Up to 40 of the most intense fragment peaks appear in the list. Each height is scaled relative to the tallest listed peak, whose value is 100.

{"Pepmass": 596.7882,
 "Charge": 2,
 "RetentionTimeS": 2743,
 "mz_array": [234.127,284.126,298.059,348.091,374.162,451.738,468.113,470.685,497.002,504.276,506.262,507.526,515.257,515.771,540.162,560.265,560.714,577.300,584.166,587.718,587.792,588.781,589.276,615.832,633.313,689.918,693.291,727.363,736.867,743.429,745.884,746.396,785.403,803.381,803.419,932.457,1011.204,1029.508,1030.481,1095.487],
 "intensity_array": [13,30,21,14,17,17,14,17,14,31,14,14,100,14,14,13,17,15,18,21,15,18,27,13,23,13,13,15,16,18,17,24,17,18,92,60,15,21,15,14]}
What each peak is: 504.276 -> y4 | 633.313 -> y5 | 746.396 -> y6 | 803.419 -> y7 | 932.457 -> y8 | 1029.508 -> y9 | 515.257 -> y9++ | 560.265 -> b5 | 374.162 -> y3-NH3 | 785.403 -> y7-H2O
Likeliest peptide: YPEGLELSER
Confidence: 0.99
Mass error: -12.8 ppm; Bond coverage: 6 of 9; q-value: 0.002; Cleavage: one end was not made by the enzyme

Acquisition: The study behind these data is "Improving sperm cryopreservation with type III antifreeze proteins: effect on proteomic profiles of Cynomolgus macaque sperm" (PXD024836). Sample details: organism: Macaca fascicularis; material: sperm. Proteins were cut into peptides with trypsin. Mass spectrometer: timsTOF Pro.